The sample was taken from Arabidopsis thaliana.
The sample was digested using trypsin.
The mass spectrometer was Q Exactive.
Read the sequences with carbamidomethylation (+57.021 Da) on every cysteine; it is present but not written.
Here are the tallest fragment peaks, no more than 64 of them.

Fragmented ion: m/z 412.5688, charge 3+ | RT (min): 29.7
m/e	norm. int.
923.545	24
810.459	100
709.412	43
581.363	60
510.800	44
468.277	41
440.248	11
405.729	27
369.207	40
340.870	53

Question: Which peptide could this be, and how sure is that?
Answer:
#1 TNPLTQIVHGR (confidence 0.99)

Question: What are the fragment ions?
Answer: 340.870 = y9+++, 369.207 = y3+, 405.729 = y7++, 440.248 = int PLTQ, 510.800 = y9++, 581.363 = y5+, 709.412 = y6+, 810.459 = y7+, 923.545 = y8+